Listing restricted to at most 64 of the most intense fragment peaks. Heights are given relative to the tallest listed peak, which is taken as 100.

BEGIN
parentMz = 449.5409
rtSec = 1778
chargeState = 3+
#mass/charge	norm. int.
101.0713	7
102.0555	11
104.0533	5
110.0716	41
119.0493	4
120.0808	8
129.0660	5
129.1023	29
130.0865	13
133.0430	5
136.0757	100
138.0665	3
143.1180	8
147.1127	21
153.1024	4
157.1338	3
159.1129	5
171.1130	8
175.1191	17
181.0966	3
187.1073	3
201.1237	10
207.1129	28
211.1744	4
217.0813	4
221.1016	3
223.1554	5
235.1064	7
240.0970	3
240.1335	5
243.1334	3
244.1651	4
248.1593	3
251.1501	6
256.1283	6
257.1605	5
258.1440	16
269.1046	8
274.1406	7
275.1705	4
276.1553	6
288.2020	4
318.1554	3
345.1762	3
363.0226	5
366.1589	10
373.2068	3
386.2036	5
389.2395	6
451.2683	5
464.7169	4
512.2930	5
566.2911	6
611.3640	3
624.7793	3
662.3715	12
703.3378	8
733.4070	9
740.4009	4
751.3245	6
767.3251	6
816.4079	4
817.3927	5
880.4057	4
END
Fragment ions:
147.1127,y1
275.1705,y2
767.3251,y6
880.4057,y7
129.1023,y1-H2O
130.0865,y1-NH3
257.1605,y2-H2O
258.1440,y2-NH3
386.2036,y3-H2O
816.4079,y7-CH4SO
181.0966,b2-H2O
171.1130,a2
366.1589,int PMH
101.0713,imm(Q)
102.0555,imm(E)
104.0533,imm(M)
110.0716,imm(H)
Top hit: TPMHISEM(ox)EQK
Est. probability: 85%
Other candidates: TPM(ox)HISEMEQK (5%)
Modifications: oxidation on M8; Elemental formula: C55H91N15O20S2; Theoretical neutral mass: 1345.6006 Da; Matched intensity: 34%; Bond coverage: 4 of 10; Neutral mass: 1345.601 Da; Residues the ladder does not order: T1-H4, S6-E9

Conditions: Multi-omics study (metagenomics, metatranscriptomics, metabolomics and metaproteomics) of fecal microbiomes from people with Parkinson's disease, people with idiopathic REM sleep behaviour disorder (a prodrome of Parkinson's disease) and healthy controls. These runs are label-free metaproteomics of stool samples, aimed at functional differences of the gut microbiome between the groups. The sample: organism: human gut metagenome; material: feces. The proteins had been digested by trypsin. These spectra were measured on Q Exactive HF.